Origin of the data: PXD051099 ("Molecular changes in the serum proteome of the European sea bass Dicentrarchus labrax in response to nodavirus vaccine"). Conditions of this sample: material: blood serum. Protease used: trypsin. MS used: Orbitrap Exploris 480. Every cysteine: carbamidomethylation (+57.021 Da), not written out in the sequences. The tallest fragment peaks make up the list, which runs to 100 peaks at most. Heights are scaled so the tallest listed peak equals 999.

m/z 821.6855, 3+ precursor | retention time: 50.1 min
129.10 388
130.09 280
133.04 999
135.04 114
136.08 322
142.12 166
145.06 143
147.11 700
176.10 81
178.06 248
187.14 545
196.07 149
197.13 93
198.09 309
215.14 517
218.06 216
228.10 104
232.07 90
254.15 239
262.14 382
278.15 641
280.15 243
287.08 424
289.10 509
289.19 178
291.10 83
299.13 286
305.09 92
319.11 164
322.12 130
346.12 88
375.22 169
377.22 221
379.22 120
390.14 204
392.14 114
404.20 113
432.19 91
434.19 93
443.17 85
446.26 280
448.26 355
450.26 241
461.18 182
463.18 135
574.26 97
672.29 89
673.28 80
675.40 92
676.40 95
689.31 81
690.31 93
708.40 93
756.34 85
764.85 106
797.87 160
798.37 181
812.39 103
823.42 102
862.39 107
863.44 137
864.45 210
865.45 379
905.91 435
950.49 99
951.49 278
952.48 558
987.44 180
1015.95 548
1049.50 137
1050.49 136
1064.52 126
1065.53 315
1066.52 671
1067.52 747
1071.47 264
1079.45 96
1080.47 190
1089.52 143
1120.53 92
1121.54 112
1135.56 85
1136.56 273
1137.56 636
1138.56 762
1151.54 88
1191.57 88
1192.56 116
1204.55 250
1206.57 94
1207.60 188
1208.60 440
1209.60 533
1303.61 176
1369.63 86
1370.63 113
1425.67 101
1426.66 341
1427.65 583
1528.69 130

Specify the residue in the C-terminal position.
K, that is, lysine.

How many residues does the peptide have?
A total of 21 residues.

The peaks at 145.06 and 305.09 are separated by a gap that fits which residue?
The spacing comes out at 160.03. That corresponds to cysteine (C) with carbamidomethylation, residue mass 160.03.

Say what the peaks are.
147.11: y1 +K
262.14: y2 +D
375.22: y3 +L
446.26: y4 +A
708.40: y6 +YV
823.42: y7 +D
1089.52: y9 +HE
1204.55: y10 +D
1303.61: y11 +V
797.87: y13^2 +YQ
862.39: y14^2 +E
905.91: y15^2 +S
987.44: y16^2 +Y
1015.95: y17^2 +G
145.06: b2 +GS
305.09: b3 +C
129.10: y1-H2O
130.09: y1-NH3
1071.47: y18-NH3^2
287.08: b3-H2O
346.12: internal CQG
133.04: immonium C(cam)
136.08: immonium Y
798.37: y13^2 isotope

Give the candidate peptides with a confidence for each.
GSCQGYSEYQVDHEDYVALDK
Confidence: secure, 99%

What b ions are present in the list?
b2 and b3.

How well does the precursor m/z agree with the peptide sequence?
By calculation the m/z is 821.6850, which means an error of +0.6 ppm.

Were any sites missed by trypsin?
The peptide contains none.

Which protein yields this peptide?
Fibrinogen C-terminal domain-containing protein (fga, A0A8C4DM08), residues 176 to 196.